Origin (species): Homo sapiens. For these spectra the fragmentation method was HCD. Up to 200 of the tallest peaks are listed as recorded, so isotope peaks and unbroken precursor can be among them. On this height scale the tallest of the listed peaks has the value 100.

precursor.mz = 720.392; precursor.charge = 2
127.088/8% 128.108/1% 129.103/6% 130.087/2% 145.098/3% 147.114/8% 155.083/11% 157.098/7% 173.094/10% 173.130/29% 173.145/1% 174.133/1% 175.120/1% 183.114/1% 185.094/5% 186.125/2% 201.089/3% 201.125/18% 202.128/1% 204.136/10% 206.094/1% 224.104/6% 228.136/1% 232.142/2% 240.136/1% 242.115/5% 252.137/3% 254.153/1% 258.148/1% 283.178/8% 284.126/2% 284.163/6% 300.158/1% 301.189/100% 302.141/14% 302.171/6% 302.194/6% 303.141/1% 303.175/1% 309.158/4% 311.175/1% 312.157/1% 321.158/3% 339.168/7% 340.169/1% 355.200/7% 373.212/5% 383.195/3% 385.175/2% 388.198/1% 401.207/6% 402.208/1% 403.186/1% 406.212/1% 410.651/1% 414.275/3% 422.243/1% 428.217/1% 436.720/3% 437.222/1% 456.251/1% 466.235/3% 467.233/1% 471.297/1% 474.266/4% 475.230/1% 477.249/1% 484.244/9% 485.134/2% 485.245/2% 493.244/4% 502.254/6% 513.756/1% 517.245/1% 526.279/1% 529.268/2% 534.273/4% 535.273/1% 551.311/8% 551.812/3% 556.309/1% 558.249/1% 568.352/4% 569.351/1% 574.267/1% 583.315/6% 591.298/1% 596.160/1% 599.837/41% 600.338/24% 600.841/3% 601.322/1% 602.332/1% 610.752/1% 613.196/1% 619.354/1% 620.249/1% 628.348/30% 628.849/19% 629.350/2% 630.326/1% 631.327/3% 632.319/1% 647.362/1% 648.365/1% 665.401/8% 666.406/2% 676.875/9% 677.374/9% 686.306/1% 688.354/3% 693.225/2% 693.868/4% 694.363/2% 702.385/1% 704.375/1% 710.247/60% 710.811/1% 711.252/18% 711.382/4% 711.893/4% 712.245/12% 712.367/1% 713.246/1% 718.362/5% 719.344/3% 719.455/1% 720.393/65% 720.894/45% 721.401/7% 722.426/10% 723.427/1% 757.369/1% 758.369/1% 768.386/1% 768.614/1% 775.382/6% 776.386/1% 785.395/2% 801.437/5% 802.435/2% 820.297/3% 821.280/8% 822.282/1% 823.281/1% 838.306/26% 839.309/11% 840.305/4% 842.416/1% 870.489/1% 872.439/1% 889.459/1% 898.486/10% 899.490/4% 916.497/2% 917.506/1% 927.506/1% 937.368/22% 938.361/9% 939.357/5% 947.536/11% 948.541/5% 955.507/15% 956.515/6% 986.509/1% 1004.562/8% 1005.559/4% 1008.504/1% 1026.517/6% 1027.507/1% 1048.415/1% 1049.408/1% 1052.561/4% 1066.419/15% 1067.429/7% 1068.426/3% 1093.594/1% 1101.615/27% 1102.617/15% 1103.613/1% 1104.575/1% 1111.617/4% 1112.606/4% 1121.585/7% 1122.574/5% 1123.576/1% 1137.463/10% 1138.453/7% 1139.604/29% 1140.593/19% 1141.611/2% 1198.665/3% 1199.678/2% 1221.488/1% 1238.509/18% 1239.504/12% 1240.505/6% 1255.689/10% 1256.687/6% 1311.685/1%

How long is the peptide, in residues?
16 residues in total.

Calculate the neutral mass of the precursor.
Neutral mass = 2 × (m/z − 1.00728) = 1438.769 Da.

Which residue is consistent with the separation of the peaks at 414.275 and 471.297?
The residue matching the gap of 57.022 is glycine (G), residue mass 57.021.

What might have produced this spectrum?
SPGPPGPQGPPGLPGK
P(correct): 0.99

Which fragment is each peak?
301.19 [y3], 720.39 [parent(2+)], 720.89 [parent(2+) isotope], 599.84 [y13(2+)], 628.35 [y14(2+)], 1139.60 [b13], 1101.62 [y12], 600.34 [y13(2+) isotope], 628.85 [y14(2+) isotope], 1102.62 [y12 isotope], 947.54 [y10], 155.08 [PG internal], 204.14 [y2], 722.43 [y8], 1255.69 [y14], 676.88 [y15(2+)], 677.37 [y15(2+) isotope], 147.11 [y1], 665.40 [y7], 127.09 [PG-28 internal], 1004.56 [y11], 283.18 [y3-18], 551.31 [y12(2+)], 721.40 [parent(2+) 2nd isotope], 157.10 [a2], 339.17 [b4], 1121.59 [b13-18], 129.10 [y1-18], 224.10 [b3-18], 1256.69 [y14 isotope], 302.19 [y3 isotope], 284.16 [y3-17], 775.38 [b9], 1026.52 [b12], 1122.57 [b13-17], 185.09 [b2], 242.12 [b3], 718.36 [b8], 948.54 [y10 isotope], 711.38 [parent-18(2+)], 1005.56 [y11 isotope], 534.27 [PPGPQG internal], 568.35 [y6], 309.16 [GPPG internal], 493.24 [b6], 1198.67 [y13], 321.16 [b4-18], 551.81 [y12(2+) isotope], 252.14 [PGP internal], 414.28 [y4], 600.84 [y13(2+) 2nd isotope], 186.13 [y2-18], 130.09 [y1-17], 629.35 [y14(2+) 2nd isotope], 666.41 [y7 isotope], 1199.68 [y13 isotope], 723.43 [y8 isotope], 471.30 [y5], 1103.61 [y12 2nd isotope], 569.35 [y6 isotope], 757.37 [b9-18], 872.44 [b10], 422.24 [PGLPG internal], 758.37 [b9-18 isotope], 311.18 [a4], 340.17 [b4 isotope], 1123.58 [b13-17 isotope], 475.23 [b6-18], 1008.50 [b12-18], 535.27 [PPGPQG internal isotope], 776.39 [b9 isotope], 406.21 [PGPPG internal], 477.25 [PPGPQ internal]

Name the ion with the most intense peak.
That peak, m/z 301.189, is y3: the last 3 residues (PGK), charge 1+.

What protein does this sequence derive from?
Acetylcholinesterase collagenic tail peptide (COLQ, Q9Y215), residues 100 to 115.